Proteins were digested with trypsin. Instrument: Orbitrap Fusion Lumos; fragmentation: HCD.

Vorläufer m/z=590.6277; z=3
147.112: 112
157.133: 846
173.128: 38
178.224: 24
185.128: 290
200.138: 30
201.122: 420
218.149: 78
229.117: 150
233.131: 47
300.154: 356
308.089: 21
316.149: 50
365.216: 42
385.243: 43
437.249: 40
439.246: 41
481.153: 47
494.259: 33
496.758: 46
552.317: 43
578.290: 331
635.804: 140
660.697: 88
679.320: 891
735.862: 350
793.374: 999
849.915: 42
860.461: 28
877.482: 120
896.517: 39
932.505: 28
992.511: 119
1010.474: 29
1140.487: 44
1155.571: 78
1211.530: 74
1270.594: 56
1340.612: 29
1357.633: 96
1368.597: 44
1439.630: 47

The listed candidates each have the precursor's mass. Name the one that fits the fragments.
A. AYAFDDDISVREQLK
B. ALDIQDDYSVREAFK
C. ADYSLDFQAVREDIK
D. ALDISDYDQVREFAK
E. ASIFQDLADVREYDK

Option D. Matched b and y ions by option: 2 for A, 10 for B, 2 for C, 19 for D and 2 for E.

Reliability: secure, 99%
Annotated peaks:
ion	m/z
y_1	147.112
a_2	157.133
b_2	185.128
y_2-H2O	200.138
y_2-NH3	201.122
y_2	218.149
int(LD)	229.117
b_3	300.154
int(DIS)	316.149
y_3	365.216
y_7^2+	439.246
int(SDYD)	481.153
y_4	494.259
y_8^2+	496.758
y_9^2+	578.290
y_10^2+	635.804
y_11^2+	679.320
y_12^2+	735.862
y_13^2+	793.374
y_14^2+	849.915
y_7-NH3	860.461
y_7	877.482
y_8	992.511
y_9	1155.571
y_10	1270.594
y_11-NH3	1340.612
y_11	1357.633